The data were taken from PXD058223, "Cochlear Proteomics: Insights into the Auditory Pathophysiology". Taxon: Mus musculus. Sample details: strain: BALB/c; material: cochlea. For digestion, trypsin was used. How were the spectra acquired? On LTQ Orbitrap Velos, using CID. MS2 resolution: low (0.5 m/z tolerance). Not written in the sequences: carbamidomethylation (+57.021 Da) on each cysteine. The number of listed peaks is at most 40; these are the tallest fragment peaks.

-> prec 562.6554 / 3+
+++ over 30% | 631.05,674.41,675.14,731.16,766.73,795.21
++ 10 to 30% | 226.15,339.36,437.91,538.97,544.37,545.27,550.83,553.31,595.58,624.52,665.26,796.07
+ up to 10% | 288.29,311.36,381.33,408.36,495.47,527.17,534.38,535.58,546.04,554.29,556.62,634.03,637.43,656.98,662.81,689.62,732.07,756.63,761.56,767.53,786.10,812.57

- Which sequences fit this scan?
  PGALSALSDLHAHKLR - confident

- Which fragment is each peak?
  288.29 [y2 +LR]; 624.52 [y5 +AHK]; 761.56 [y6 +H]; 381.33 [y6++]; 437.91 [y7++ +L]; 495.47 [y8++ +D]; 538.97 [y9++ +S]; 595.58 [y10++ +L]; 631.05 [y11++ +A]; 674.41 [y12++ +S]; 731.16 [y13++ +L]; 766.73 [y14++ +A]; 795.21 [y15++ +G]; 226.15 [b3 +PGA]; 339.36 [b4 +L]; 812.57 [b9]; 756.63 [b15++]; 786.10 [y15-H2O++]; 408.36 [b5-H2O]; 311.36 [a4]

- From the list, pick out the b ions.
  b3, b4, b9 and b15.

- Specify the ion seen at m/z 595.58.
  The signal at m/z 595.58 is annotated y10++: the last 10 residues (LSDLHAHKLR), charge 2+.

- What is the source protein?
  Hemoglobin subunit alpha (Hba, P01942), residues 78 to 93; the same sequence is also encoded elsewhere (other genes: 7).